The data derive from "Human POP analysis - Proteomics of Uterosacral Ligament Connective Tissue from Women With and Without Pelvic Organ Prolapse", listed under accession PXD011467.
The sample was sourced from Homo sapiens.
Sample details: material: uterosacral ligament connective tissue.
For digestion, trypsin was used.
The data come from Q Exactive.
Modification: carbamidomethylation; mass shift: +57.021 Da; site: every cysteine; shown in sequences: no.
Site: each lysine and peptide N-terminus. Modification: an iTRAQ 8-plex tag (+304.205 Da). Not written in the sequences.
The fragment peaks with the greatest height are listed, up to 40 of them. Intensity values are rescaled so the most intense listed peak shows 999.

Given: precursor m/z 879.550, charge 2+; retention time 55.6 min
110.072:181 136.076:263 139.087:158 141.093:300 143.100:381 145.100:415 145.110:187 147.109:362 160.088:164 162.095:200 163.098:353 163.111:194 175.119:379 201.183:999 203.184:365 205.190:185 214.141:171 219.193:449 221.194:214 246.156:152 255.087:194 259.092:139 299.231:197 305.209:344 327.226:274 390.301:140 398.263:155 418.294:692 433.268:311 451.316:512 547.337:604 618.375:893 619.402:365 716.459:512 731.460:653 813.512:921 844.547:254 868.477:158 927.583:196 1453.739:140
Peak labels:
cleaved tag	305.209
a(1)+	390.301
b(1)+	418.294
y(1)+	451.316
b(2)+	547.337
b(3)+	618.375
y(3)+	619.402
y(4)+	716.459
b(4)+	731.460
y(5)+	813.512
b(5)+	844.547
b(6)-H2O+	927.583
Proposed peptides:
- LEAIITPPPAK (99%)
PTMs: only the fixed ones | Monoisotopic mass: 1757.0912 Da | Backbone bonds with an ion: 9 of 10 | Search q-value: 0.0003 | Precursor neutral mass: 1757.085 Da